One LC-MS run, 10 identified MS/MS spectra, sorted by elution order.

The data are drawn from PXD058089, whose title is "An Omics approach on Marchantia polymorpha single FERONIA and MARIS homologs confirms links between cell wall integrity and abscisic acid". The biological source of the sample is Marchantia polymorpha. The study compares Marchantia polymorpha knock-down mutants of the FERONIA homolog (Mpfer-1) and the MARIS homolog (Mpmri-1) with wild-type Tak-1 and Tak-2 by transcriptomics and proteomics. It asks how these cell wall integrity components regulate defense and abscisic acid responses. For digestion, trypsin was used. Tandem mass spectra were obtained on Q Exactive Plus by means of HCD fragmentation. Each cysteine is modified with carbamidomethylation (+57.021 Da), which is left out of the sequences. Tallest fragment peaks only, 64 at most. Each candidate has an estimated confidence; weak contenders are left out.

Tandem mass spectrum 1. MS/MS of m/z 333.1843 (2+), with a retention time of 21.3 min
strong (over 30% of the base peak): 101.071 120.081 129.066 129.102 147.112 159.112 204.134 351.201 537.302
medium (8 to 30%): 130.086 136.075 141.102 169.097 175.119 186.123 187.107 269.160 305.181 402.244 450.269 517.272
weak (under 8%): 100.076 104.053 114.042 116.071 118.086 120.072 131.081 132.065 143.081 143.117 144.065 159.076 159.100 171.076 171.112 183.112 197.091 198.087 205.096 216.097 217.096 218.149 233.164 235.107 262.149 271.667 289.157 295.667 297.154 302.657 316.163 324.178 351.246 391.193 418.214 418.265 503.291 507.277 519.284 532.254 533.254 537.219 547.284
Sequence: GASVFGK
Posterior probability: 98%
Competing matches: n/a
Annotation:
y3+ 351.201
a2+ 101.071
imm. F 120.081
y5+ 537.302
y2+ 204.134
b2+ 129.066
y1+ 147.112
y1-H2O+ 129.102
y2-NH3+ 187.107
y4+ 450.269
y1-NH3+ 130.086
y2-H2O+ 186.123
b3+ 216.097
AS internal 159.076
y6-H2O++ 295.667
b3-H2O+ 198.087
AS-CO internal 131.081
b4-H2O+ 297.154
precursor-H2O++ 324.178
FG internal 205.096

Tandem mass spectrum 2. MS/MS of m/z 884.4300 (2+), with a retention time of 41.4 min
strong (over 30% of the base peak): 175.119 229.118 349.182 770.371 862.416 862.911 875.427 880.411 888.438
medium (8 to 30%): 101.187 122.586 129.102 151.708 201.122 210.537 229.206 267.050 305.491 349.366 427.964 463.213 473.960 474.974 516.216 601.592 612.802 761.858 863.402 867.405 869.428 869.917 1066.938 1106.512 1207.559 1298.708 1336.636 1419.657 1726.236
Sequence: VEVSETSRPGFTESSR
Posterior probability: 90%
Competing matches: n/a
Annotation:
y14++ 770.371
precursor-H2O++ 875.427
y8+ 880.411
y1+ 175.119
b8+ 888.438
b2+ 229.118
y3+ 349.182
y8-H2O+ 862.416
y11++ 612.802
b13+ 1419.657
y11-NH3+ 1207.559
a2+ 201.122
y10-NH3+ 1106.512
y14-NH3++ 761.858

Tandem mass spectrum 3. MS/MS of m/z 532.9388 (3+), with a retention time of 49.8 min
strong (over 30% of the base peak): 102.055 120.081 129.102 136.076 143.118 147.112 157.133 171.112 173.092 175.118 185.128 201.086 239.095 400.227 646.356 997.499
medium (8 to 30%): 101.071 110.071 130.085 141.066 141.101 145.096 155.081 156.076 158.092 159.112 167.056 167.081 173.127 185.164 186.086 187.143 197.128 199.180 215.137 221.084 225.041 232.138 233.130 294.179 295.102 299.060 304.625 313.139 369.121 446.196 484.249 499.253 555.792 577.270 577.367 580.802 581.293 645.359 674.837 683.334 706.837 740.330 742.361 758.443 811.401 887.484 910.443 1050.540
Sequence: LASM[Oxidation]QYELDNIRK
Posterior probability: 99%
Competing matches: n/a
Annotation:
y1-H2O+ 129.102
imm. Y 136.076
a2+ 157.133
y1+ 147.112
imm. E 102.055
b2+ 185.128
DNIR internal 499.253
y11-CH4SO++ 674.837
y11++ 706.837
y5+ 645.359
y9-NH3++ 581.293
y8+ 1050.540
imm. Q 101.071
y6+ 758.443
y1-NH3+ 130.085
y7+ 887.484
y9-H2O++ 580.802
y12++ 742.361

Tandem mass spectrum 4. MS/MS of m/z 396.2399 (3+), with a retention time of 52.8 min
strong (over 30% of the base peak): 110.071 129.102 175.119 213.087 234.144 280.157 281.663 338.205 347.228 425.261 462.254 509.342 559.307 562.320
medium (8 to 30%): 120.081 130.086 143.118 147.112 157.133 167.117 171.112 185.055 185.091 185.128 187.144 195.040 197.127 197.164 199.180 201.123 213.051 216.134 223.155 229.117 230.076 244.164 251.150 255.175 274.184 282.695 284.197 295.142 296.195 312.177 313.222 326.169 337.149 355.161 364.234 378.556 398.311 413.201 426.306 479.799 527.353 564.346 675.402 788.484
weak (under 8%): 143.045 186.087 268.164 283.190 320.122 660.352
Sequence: KLALTTPDISK
Posterior probability: 99%
Competing matches: n/a
Annotation:
y5+ 559.307
y5++ 280.157
y1-H2O+ 129.102
b5-H2O+ 509.342
y2+ 234.144
y4+ 462.254
y3+ 347.228
PDI internal 326.169
y1+ 147.112
y1-NH3+ 130.086
b4+ 426.306
b5+ 527.353
b3+ 313.222
y2-H2O+ 216.134
b5-H2O++ 255.175
PDIS internal 413.201
a4+ 398.311
b3-NH3+ 296.195
y6+ 660.352
Likely also present: DNGLLLHIHR (3+), giving y1+ 175.119, b2+ 230.076, y2+ 312.177, y3+ 425.261, y4+ 562.320, y5+ 675.402, y6+ 788.484

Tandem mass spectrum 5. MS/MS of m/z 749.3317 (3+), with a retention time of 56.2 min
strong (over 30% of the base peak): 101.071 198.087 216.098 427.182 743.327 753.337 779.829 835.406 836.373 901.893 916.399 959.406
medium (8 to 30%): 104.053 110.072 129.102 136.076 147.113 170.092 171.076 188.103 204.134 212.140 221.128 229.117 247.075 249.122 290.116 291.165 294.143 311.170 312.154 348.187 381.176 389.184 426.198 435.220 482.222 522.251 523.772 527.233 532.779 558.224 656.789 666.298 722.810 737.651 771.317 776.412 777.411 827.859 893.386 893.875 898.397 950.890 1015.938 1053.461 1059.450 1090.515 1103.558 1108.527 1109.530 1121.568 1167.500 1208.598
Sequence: QSIDMINNYNHYSGSSSGSGK
Posterior probability: 99%
Competing matches: n/a
Annotation:
b4-NH3+ 427.182
y15++ 779.829
precursor-H2O+++ 743.327
y16++ 836.373
y9+ 753.337
y18++ 959.406
b2-H2O+ 198.087
y10+ 916.399
a1+ 101.071
b2+ 216.098
y17++ 901.893
y2+ 204.134
imm. H 110.072
y11+ 1053.461
y8+ 666.298
y14++ 722.810
b4-H2O+ 426.198
y1-H2O+ 129.102
y12+ 1167.500
y18-NH3++ 950.890
b3-NH3+ 312.154
a2+ 188.103
b11-H2O++ 656.789
b5-NH3+ 558.224
imm. Y 136.076
y15-NH3++ 771.317
DM internal 247.075
y19++ 1015.938
y17-NH3++ 893.386
y11++ 527.233
b3-H2O+ 311.170
y4+ 348.187
y5+ 435.220
ID internal 229.117
y3+ 291.165
y1+ 147.113
y6+ 522.251
y16-NH3++ 827.859
imm. M 104.053

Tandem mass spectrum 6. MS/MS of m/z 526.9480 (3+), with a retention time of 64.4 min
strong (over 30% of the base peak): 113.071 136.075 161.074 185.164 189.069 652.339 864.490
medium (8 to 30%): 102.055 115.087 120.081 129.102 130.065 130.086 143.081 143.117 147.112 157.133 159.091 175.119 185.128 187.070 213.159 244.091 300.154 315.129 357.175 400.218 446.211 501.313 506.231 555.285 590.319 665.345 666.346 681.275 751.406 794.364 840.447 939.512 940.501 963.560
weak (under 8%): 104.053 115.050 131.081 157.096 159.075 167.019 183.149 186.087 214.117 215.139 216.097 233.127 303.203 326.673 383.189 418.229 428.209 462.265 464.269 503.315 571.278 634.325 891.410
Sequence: GMAGGEIVIVPHDGVK
Posterior probability: 99%
Competing matches: n/a
Annotation:
y6+ 652.339
a2+ 161.074
b2+ 189.069
y8+ 864.490
y9+ 963.560
y7+ 751.406
y1-H2O+ 129.102
AGGE internal 315.129
y1-NH3+ 130.086
GGE internal 244.091
y1+ 147.112
y4-H2O+ 400.218
y5+ 555.285
GGEI internal 357.175
PHDGV internal 506.231
imm. E 102.055
GEI internal 300.154
AGG internal 186.087
y6-H2O+ 634.325
imm. M 104.053
y6++ 326.673
y3+ 303.203
y4+ 418.229

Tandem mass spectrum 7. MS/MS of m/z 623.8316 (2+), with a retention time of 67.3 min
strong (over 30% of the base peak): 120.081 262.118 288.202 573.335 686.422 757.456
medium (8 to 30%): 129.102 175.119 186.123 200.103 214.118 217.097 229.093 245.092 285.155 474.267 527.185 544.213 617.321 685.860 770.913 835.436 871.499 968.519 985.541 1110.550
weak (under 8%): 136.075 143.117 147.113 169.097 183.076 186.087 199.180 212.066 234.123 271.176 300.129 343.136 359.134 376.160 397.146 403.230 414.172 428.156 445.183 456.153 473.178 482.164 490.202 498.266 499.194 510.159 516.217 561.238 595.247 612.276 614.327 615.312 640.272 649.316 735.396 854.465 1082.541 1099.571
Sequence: FNNNALVADIR
Posterior probability: 99%
Competing matches: n/a
Annotation:
y2+ 288.202
imm. F 120.081
y6+ 686.422
y5+ 573.335
y7+ 757.456
b2+ 262.118
y9+ 985.541
y4+ 474.267
y8+ 871.499
y1+ 175.119
NN internal 229.093
b2-NH3+ 245.092
b5-NH3+ 544.213
y9-NH3+ 968.519
y3+ 403.230
b5+ 561.238
b4-NH3+ 473.178
NNA internal 300.129
b3-NH3+ 359.134
precursor-NH3++ 615.312
a2+ 234.123
NNNA internal 414.172
b4+ 490.202
NA internal 186.087
NNN internal 343.136
y8-NH3+ 854.465
b3+ 376.160
y2-NH3+ 271.176

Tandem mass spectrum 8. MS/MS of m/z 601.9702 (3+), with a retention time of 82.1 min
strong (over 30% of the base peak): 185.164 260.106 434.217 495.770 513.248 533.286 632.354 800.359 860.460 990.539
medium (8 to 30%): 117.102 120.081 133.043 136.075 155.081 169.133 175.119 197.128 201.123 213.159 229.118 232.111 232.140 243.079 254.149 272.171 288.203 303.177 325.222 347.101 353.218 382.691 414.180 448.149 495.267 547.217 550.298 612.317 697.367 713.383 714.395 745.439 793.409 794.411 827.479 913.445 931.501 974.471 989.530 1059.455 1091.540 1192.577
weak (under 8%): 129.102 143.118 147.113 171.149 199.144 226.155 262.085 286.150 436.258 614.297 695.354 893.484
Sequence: VCPGVVTCADIVVMAGR
Posterior probability: 99%
Competing matches: n/a
Annotation:
y5+ 533.286
y6+ 632.354
y4+ 434.217
b2+ 260.106
IV-CO internal 185.164
y8+ 860.460
b5+ 513.248
b6+ 612.317
PGV internal 254.149
VT internal 201.123
y3+ 303.177
IV internal 213.159
y7+ 745.439
PGVV internal 353.218
b10+ 1059.455
y9+ 931.501
imm. C(cam) 133.043
y1+ 175.119
DI internal 229.118
TCAD internal 448.149
CAD internal 347.101
a2+ 232.111
PG internal 155.081
y11+ 1192.577
y2+ 232.140
y10+ 1091.540
b4+ 414.180
TC internal 262.085
VV-CO internal 171.149
y3-NH3+ 286.150
b7-H2O+ 695.354
VV internal 199.144
PGVVTC internal 614.297

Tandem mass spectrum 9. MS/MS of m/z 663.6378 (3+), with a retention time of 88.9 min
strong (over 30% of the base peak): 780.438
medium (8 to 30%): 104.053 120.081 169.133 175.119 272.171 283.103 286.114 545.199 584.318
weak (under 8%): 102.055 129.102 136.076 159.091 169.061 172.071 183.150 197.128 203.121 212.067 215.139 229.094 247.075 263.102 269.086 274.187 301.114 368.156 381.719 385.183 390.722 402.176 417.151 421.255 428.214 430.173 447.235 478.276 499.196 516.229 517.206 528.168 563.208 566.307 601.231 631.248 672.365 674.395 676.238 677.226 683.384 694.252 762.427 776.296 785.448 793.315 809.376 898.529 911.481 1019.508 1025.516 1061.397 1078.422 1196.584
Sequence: EGNFDMVGNNMP[Oxidation]VFFVR
Posterior probability: 90%
Competing matches: EGNFDMVGNNM[Oxidation]PVFFVR (confidence 10%)
Annotation under the best match:
y6+ 780.438
imm. M 104.053
b5-H2O+ 545.199
imm. F 120.081
b3-H2O+ 283.103
y1+ 175.119
GNN internal 286.114
y6++ 390.722
y3+ 421.255
y7+ 911.481
b7-NH3+ 776.296
GN internal 172.071
b10+ 1078.422
b6+ 694.252
b6-NH3+ 677.226
b6-H2O+ 676.238
y10+ 1196.584
b10-NH3+ 1061.397
b7+ 793.315
b4-H2O+ 430.173
b3+ 301.114
b2-H2O+ 169.061
b5+ 563.208
GNNM internal 417.151
y2+ 274.187
y8+ 1025.516
DM internal 247.075
VGNN internal 385.183
FD internal 263.102
NN internal 229.094
a1+ 102.055

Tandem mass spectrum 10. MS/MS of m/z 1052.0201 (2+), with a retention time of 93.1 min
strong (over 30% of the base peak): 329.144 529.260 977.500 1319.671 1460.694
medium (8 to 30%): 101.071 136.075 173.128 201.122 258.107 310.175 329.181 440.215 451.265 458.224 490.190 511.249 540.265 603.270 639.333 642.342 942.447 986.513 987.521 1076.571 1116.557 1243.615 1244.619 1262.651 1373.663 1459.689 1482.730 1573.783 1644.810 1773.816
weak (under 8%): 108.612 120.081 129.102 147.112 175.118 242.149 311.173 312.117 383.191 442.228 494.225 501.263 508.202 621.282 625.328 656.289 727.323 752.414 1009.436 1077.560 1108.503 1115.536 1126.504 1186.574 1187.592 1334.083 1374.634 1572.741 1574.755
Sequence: AGTYDLYGWVPGTVGDYIR
Posterior probability: 90%
Competing matches: n/a
Annotation:
y9+ 977.500
y12+ 1319.671
y10+ 1076.571
y13+ 1482.730
a2+ 101.071
y11+ 1262.651
imm. Y 136.075
y3+ 451.265
b6-H2O+ 603.270
b5-H2O+ 490.190
y1+ 175.118
b9-H2O+ 1009.436
b10-H2O+ 1108.503
b5+ 508.202
b10+ 1126.504
b6+ 621.282